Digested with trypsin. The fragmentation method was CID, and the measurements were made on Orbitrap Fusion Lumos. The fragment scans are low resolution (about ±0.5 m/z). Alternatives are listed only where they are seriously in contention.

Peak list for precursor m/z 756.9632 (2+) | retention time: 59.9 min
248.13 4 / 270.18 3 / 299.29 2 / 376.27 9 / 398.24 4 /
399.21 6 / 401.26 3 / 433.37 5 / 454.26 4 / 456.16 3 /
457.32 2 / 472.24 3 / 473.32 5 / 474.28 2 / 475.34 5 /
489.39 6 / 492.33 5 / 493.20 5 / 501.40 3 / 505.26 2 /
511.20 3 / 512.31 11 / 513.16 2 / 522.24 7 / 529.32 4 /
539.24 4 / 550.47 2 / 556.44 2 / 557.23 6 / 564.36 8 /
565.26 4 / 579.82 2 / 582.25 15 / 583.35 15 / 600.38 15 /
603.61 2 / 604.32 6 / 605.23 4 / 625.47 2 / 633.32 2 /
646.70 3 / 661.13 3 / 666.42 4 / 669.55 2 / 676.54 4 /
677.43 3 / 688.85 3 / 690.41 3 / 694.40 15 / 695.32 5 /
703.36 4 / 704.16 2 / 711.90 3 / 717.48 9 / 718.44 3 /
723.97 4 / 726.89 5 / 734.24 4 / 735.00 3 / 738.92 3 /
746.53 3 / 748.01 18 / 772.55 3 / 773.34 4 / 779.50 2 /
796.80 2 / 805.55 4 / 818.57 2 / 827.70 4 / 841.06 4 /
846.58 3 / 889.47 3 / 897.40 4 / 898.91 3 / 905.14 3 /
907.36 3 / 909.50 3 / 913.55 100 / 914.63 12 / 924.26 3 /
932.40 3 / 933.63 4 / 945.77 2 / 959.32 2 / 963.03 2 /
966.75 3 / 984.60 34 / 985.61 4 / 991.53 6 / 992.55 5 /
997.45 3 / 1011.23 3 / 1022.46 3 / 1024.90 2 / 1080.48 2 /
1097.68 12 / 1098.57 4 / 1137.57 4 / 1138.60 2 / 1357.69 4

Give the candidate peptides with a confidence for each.
QSTVLAPVIDLK[+229.1629] (99%)

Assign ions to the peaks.
- y1, 376.27
- b4-H2O, 398.24
- b4-NH3, 399.21
- y2, 489.39
- b5-H2O, 511.20
- b5-NH3, 512.31
- b5-NH3 iso1, 513.16
- b5, 529.32
- b6-H2O, 582.25
- b6, 600.38
- y3, 604.32
- y4, 717.48
- y4 iso1, 718.44
- p-H2O++, 748.01
- b8-NH3, 779.50
- b9, 909.50
- y6, 913.55
- y6 iso1, 914.63
- y7, 984.60
- y7 iso1, 985.61
- y8, 1097.68
- y8 iso1, 1098.57
- b11, 1137.57
- b11 iso1, 1138.60